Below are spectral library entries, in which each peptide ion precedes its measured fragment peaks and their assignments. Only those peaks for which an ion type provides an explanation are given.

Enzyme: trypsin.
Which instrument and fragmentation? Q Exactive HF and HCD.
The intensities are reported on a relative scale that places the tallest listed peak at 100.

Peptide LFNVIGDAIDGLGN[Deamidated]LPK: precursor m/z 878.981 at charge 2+
183.148 6 LP-CO internal
186.123 40 NV-CO internal
187.071 5 DA internal
201.123 18 ID-CO internal
211.144 9 LP internal
213.159 6 VI internal
214.118 26 NV internal
226.155 11 y2-H2O
228.135 9 GLG internal
229.118 13 ID internal
233.165 54 a2
244.092 6 GDA internal
244.165 36 y2
261.160 48 b2
262.118 27 FN internal
286.140 13 IGD internal
327.204 13 NVI internal
357.178 13 IGDA internal
357.250 17 y3
361.186 17 FNV internal
375.203 100 b3
446.277 26 a4
474.271 20 b4
529.297 28 y5
699.407 32 y7
998.552 11 y10
1170.601 41 y12
1283.690 24 y13
Estimated confidence: 0.98